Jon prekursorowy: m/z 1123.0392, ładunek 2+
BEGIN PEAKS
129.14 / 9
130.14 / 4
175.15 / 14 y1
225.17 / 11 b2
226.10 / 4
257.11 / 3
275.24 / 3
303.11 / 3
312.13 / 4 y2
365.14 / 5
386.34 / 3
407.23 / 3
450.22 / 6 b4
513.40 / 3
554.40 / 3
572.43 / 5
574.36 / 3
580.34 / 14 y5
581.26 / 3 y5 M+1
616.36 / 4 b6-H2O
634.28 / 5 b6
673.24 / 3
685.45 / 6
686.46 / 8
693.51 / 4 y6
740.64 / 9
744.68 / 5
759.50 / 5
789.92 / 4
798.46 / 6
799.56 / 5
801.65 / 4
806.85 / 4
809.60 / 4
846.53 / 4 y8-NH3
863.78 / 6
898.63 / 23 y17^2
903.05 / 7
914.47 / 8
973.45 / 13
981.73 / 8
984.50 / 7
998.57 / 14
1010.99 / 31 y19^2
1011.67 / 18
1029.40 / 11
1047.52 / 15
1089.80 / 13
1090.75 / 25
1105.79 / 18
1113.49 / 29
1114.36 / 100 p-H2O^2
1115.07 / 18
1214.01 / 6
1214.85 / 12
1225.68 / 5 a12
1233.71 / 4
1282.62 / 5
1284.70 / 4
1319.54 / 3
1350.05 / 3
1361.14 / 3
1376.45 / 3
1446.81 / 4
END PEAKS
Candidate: HSPQPSPSSSFNEGLLPGNHR (confidence 90%)
Precursor mass error: -1.5 ppm
Share of listed intensity explained: 38%
Bonds covered: 7 of 20
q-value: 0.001
Protein's organism: Mus musculus
Stretches of unproven order: H1-S2, P3-Q4, P5-S6, P7-L15, P17-N19

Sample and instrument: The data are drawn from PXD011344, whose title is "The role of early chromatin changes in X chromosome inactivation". Species of origin: Mus musculus. Sample conditions: strain: TX1072 female embryonic stem cell line or derived clone; material: embryonic stem cell nuclear extract; extract: anti-FLAG immunoprecipitation, on-bead digest. The protease used was trypsin. Instrument: Orbitrap Fusion (fragmentation by HCD). Fragments were measured at unit resolution, so match them within 0.5 m/z.